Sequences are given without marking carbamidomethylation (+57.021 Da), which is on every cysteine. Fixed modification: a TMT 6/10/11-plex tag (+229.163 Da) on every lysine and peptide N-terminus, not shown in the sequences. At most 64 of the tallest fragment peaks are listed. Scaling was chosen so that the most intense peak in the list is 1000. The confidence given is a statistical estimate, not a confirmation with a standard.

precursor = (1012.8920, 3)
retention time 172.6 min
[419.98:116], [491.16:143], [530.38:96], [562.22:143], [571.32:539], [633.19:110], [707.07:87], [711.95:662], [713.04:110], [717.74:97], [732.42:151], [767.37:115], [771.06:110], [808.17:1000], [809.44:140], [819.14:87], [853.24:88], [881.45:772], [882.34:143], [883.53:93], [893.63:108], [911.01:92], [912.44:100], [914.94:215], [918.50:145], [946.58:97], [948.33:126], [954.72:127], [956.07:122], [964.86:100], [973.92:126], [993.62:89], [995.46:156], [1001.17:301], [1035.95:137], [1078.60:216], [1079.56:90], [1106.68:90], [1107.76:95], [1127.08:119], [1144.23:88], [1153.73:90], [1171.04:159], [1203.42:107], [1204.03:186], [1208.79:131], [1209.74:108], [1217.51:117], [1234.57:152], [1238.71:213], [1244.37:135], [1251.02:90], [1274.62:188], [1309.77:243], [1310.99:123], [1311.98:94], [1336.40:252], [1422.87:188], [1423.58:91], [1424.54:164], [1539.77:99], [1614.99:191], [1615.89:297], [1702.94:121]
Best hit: ELVPVNPGATQSPPVIFESLVAAASTGR
Posterior probability: 0.90
Runners-up: none close
Mods: only the fixed ones
Chemical formula: C133[13C]4H223N34[15N]O42
Theoretical neutral mass: 3035.6494 Da
Precursor mass error: +1.6 ppm
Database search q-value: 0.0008
Protein: Uncharacterized protein (PAPYR_10143, A0ABQ8UCB1)
Residues: 234-261
Taxon: Paratrimastix pyriformis
Stretches of unproven order: E1-V3, P4-V5, P7-G8, T10-S12, V15-I16, F17-L20, S25-R28
Fragment annotation:
808.17	y16^2
881.45	b6
711.95	b12^2
571.32	b3
1001.17	y20^2
1078.60	y22^2 or a9
914.94	b16^2
1614.99	y16
1422.87	b12 or b27-18^2
732.42	y8
491.16	y5
882.34	b6+i
562.22	y6
809.44	b14^2
1208.79	y12
419.98	y4
767.37	b5
633.19	y7
1209.74	y12+i
1106.68	b9
1144.23	b20-18^2

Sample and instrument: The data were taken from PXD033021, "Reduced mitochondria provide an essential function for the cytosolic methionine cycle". The analysed material came from Paratrimastix pyriformis. Sample conditions: material: cells; tmt channels: differential centrifugation subcellular fractions (LOPIT). Peptides were produced with trypsin as the protease. Acquisition details: instrument Orbitrap Fusion, fragmentation CID. Fragment tolerance: 0.5 m/z.